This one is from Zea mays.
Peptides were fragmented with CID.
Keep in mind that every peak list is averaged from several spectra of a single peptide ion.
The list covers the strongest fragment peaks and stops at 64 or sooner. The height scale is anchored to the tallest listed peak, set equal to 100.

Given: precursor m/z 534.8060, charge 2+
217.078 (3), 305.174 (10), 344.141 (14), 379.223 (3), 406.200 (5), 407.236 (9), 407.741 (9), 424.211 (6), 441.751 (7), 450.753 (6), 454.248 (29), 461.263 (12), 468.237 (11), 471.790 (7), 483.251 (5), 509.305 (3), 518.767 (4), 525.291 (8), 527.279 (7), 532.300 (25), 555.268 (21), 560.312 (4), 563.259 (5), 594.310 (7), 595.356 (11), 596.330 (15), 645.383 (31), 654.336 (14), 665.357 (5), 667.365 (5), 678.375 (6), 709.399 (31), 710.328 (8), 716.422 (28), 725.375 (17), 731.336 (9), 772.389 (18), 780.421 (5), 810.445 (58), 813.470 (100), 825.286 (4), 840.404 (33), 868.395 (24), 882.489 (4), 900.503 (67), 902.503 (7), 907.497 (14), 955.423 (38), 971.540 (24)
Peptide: PASPAIATAAAK (0.99)
PTMs: none | Elemental formula: C47H81N13O15 | Monoisotopic mass: 1067.5975 Da | Bond coverage: 8 of 11 | Residues whose order the peaks leave open: T8-A9, A10-K12
Fragment annotation: b5-18 406.200, y9^2 407.236, y9^2 isotope 407.741, b5 424.211, y10-18^2 441.751, y10^2 450.753, y5 461.263, internal PAIATA 525.291, y6 532.300, y7 645.383, y8 716.422, b9 780.421, y9 813.470, y10-18 882.489, y10 900.503, y11 971.540